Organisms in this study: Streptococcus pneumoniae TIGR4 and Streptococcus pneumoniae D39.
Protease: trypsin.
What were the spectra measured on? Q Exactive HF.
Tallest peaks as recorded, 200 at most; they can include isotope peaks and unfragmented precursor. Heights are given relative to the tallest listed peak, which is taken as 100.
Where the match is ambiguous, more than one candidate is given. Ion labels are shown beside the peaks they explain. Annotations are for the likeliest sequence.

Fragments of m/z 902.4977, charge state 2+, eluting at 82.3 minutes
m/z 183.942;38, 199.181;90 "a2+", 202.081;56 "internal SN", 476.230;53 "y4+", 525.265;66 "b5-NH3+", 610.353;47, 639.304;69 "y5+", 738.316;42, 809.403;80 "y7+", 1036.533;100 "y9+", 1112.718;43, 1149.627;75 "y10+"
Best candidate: LLSNNLINLGLYDDVK (confidence 90%)
Modified residues: none; Monoisotopic mass: 1802.9778 Da; Share of listed intensity explained: 78%; Bonds covered: 5 of 15; Protein: Maltodextrin phosphorylase (malP, P29849); Location: 60-75; Organism: Streptococcus pneumoniae; Measured neutral mass: 1802.981 Da